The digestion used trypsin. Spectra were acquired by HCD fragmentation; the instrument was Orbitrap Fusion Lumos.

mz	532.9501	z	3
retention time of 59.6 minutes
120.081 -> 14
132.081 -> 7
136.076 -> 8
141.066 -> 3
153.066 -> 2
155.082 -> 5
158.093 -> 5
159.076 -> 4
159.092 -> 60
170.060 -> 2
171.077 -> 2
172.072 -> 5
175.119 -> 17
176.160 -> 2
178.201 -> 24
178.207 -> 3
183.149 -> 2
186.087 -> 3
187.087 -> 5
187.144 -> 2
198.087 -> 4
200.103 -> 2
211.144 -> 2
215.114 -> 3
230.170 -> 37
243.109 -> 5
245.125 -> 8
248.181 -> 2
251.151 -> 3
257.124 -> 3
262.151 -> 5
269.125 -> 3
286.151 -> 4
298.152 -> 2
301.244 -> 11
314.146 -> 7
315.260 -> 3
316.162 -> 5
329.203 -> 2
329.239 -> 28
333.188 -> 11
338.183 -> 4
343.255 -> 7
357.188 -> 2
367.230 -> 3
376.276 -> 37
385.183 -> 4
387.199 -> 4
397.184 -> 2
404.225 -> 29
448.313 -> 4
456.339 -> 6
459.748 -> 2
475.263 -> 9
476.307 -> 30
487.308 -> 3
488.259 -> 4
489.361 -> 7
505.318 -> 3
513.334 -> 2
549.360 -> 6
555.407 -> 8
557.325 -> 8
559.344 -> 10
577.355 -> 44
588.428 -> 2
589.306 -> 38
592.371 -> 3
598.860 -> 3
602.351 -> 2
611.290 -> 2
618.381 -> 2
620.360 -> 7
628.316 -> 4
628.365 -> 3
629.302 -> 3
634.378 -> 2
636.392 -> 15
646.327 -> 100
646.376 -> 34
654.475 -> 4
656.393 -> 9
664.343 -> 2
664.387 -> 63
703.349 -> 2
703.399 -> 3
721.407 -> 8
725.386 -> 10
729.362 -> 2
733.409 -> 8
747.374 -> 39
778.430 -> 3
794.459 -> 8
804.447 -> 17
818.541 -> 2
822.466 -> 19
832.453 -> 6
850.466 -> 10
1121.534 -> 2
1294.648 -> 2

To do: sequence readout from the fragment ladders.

The precursor has m/z 532.9501 and charge 3+, which gives a neutral mass of 1595.828 Da.

y series, read from the C-terminus, beginning at water plus a proton (19.018):
y1 175.119: +156.101 = R
y2 262.151: +87.032 = S
y3 333.188: +71.037 = A
y4 404.225: +71.037 = A
y5 475.263: +71.038 = A
y? 589.306: +114.043 = tentatively N, or G + G
y? 646.327: +57.021 = G
y? 747.374: +101.047 = T
y? 1121.534: +374.160 = an open gap
End of the y ladder to MH+: 475.30 = a gap consistent with F + V, after taking off the terminal +229.16

b series | from N-terminus | start H+ (1.007):
b1 329.239: +328.232 = V with the terminal +229.16
b2 476.307: +147.068 = F
b3 577.355: +101.048 = T
b4 664.387: +87.032 = S
b5 850.466: +186.079 = W

Reading, N- to C-terminus: (tmt)-VFTSWTG(114.043 Da)AAASR (unresolved stretches are given as masses).

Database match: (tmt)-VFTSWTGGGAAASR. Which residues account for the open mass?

- GG: calculated 114.043, observed 114.043
The whole peptide comes to 1595.826 Da, against 1595.828 measured.

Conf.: 99%
Annotation: 120.081 imm. F, 141.066 internal-TG-H2O, 158.093 y1-NH3, 159.076 internal-TG, 159.092 imm. W, 172.072 internal-GGG, 175.119 y1, 186.087 internal-GGA, 200.103 internal-GAA, 230.170 cleaved tag, 243.109 internal-GGGA, 245.125 y2-NH3, 257.124 internal-GGAA, 262.151 y2, 286.151 y7-H2O^2, 301.244 a1, 316.162 y3-NH3, 329.239 b1, 333.188 y3, 387.199 y4-NH3, 404.225 y4, 448.313 a2, 475.263 y5, 476.307 b2, 549.360 a3, 559.344 b3-H2O, 577.355 b3, 589.306 y7, 628.316 y8-H2O, 629.302 y8-NH3, 636.392 a4, 646.327 y8, 646.376 b4-H2O, 664.387 b4, 729.362 y9-H2O, 747.374 y9, 822.466 a5, 832.453 b5-H2O, 850.466 b5, 1121.534 y12